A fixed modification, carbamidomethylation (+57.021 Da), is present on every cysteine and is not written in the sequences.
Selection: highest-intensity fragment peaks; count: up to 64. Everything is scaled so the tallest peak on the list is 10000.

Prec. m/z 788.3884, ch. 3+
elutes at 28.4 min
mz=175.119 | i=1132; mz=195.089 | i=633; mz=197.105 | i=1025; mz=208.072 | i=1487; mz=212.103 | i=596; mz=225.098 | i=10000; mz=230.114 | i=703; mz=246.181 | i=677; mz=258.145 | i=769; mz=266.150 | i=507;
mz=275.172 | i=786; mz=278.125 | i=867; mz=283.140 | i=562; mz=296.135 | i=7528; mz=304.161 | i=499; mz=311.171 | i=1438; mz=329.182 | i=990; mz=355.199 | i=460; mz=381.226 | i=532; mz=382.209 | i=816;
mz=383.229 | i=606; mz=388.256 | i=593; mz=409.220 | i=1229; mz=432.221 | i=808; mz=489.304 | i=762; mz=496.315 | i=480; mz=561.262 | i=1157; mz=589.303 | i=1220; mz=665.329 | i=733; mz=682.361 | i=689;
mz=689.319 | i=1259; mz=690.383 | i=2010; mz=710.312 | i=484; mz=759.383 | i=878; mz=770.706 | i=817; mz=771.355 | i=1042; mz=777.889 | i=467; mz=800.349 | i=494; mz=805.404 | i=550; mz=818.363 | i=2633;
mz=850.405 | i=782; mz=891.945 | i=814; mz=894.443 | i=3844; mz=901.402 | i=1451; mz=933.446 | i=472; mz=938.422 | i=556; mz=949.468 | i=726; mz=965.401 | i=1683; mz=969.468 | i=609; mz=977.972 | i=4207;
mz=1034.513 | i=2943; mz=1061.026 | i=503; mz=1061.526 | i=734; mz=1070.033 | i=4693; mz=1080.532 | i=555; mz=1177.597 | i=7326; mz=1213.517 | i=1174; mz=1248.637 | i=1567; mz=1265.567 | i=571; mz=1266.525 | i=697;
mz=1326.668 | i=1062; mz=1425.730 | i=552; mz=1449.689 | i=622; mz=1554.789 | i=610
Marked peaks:
- y2, 246.181
- y7, 690.383
- y8, 805.404
- y12, 1326.668
- y13, 1425.730
- y14, 1554.789
- y14++, 777.889
- y16++, 891.945
- y17++, 949.468
- y18++, 977.972
- y19++, 1034.513
- y20++, 1070.033
- b2, 225.098
- b3, 296.135
- b4, 409.220
- b7, 710.312
- b9, 938.422
- y20-H2O++, 1061.026
- y20-NH3++, 1061.526
- b3-H2O, 278.125
- a2, 197.105
- a4, 381.226
- int(QT-H2O), 212.103
- int(QT), 230.114
- int(GTV), 258.145
Proposed sequence: SHAIGDEVEVTYTRN[+0.9840]GQTGTVK
Conf.: 0.98
PTMs: deamidation on N15; Molecular formula: C99H159N29O38; Bonds covered: 12 of 21; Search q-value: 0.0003; Source protein: Serine protease, heat shock protein (FRAAL0094, Q0RUG4); Precursor neutral mass: 2362.143 Da; Stretches of unproven order: S1-H2, T11-R14, G16-T20, V21-K22

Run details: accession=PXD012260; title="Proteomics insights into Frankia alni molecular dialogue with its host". The origin of the sample is Frankia alni ACN14a. Conditions of this sample: strain: ACN14a. Peptides were generated by digestion with trypsin. Acquisition instrument: Q Exactive.